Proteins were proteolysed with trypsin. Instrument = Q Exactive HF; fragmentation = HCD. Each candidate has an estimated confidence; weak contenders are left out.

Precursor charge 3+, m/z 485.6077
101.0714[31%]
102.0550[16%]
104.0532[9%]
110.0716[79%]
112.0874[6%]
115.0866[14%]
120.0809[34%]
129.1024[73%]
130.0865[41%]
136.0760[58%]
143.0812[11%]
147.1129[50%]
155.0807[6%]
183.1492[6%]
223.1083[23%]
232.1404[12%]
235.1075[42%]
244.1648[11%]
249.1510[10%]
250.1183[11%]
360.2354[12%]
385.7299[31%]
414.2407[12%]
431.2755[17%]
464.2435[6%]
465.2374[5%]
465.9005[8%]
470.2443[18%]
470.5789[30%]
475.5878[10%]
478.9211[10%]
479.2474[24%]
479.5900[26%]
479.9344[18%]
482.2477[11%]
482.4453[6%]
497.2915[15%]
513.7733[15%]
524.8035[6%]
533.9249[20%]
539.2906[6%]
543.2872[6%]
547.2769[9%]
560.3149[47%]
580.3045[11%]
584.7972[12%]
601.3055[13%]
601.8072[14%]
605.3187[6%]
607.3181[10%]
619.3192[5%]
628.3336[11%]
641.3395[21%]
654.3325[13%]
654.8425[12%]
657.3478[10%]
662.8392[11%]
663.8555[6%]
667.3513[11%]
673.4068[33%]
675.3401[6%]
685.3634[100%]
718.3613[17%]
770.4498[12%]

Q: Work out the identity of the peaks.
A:
mz,ion
147.1129,y1 +K
431.2755,y3 +QR
560.3149,y4 +E
673.4068,y5 +L
770.4498,y6 +P
385.7299,y6²⁺
414.2407,y7²⁺ +G
628.3336,b6
685.3634,b7 +G
129.1024,y1-H2O
130.0865,y1-NH3
543.2872,y4-NH3
539.2906,b5-H2O
667.3513,b7-H2O
102.0550,a1
479.9344,p-NH3³⁺
101.0714,Q immonium
112.0874,R-NH3 immonium

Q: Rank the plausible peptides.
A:
- ELRASAGPLEQRK: very strong, 99%

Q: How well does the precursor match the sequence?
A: The error is +0.8 ppm relative to the theoretical m/z of 485.6073.

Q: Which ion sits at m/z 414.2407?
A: m/z 414.2407 represents y7²⁺, namely the last 7 residues (GPLEQRK), charge 2+.